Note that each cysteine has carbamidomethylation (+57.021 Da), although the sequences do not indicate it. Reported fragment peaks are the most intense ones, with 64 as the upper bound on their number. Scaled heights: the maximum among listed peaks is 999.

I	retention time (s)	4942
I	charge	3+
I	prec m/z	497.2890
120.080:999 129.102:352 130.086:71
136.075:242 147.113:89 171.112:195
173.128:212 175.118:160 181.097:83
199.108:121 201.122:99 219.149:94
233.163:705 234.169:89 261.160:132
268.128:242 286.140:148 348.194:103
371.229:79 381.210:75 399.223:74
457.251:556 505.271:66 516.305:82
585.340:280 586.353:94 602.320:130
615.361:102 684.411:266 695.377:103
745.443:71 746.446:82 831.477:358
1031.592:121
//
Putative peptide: FIPTSIFVKPQGR
P(correct): 0.99
Chemical formula: C71H112N18O17
Precursor mass error: -0.1 ppm
Explained intensity: 74%
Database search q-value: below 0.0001
Source protein: Trafficking protein particle complex subunit 11 (Trappc11, A0A0G2K1K5)
Location: 1111-1123
Taxon: Rattus norvegicus
Observed mass: 1488.845 Da
Assigned peaks: 175.12 [y1], 457.25 [y4], 585.34 [y5], 684.41 [y6], 831.48 [y7], 1031.59 [y9], 516.31 [y9(2+)], 615.36 [y11(2+)], 261.16 [b2], 233.16 [a2], 171.11 [int(PT-CO)], 173.13 [int(SI-CO)], 181.10 [int(PT-H2O)], 199.11 [int(PT)], 201.12 [int(SI)], 268.13 [int(PTS-H2O)], 286.14 [int(PTS)], 399.22 [int(IPTS)], 120.08 [Imm-F]

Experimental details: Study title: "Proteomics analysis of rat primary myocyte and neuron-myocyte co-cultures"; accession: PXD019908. The specimen is from Rattus norvegicus. The proteins had been digested by trypsin. Recorded on Q Exactive.